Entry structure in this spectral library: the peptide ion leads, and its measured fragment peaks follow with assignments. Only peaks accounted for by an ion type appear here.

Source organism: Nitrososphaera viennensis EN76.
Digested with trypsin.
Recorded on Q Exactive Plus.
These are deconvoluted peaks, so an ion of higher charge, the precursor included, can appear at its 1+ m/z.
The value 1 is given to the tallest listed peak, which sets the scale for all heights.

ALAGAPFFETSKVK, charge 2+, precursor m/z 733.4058
-----
1082.589[1.00] (y9);
185.128[0.34] (b2);
157.134[0.32] (a2);
356.230[0.21] (a5);
313.188[0.17] (b4);
129.102[0.15] (y1-H2O);
1281.672[0.14] (y12);
200.103[0.13] (internal AGA);
838.463[0.12] (y7);
120.081[0.09] (F immonium);
1210.628[0.08] (y11);
217.134[0.07] (internal PF-CO);
285.192[0.06] (a4);
147.113[0.06] (y1);
384.223[0.06] (b5);
1153.610[0.04] (y10);
245.129[0.04] (internal PF);
256.165[0.03] (b3);
130.086[0.03] (y1-NH3);
985.518[0.03] (y8);
562.354[0.02] (y5);
226.119[0.02] (internal GAP);
242.149[0.02] (internal LAG);
461.310[0.02] (y4);
691.402[0.02] (y6)
-----
Certainty: 99%

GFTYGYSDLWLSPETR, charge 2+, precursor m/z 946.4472
-----
589.294[1.00] (y5);
1423.684[1.00] (y12);
1203.600[0.85] (y10);
502.263[0.74] (y4);
702.378[0.64] (y6);
888.457[0.50] (y7);
306.145[0.40] (b3);
1366.664[0.40] (y11);
1001.543[0.37] (y8);
288.134[0.34] (b3-H2O);
1116.566[0.29] (y9);
276.166[0.28] (y2);
136.076[0.27] (Y immonium);
205.097[0.26] (b2);
1586.748[0.25] (y13);
177.102[0.21] (a2);
237.123[0.16] (internal TY-CO);
175.119[0.15] (y1);
322.139[0.10] (internal TYG);
671.281[0.09] (b6-H2O);
265.118[0.08] (internal TY);
485.236[0.07] (y4-NH3);
508.223[0.07] (b5-H2O);
451.199[0.06] (b4-H2O);
1687.795[0.06] (y14);
526.228[0.05] (b5);
221.092[0.05] (internal YG);
986.432[0.04] (b9-H2O);
159.091[0.03] (W immonium)
-----
Certainty: 99%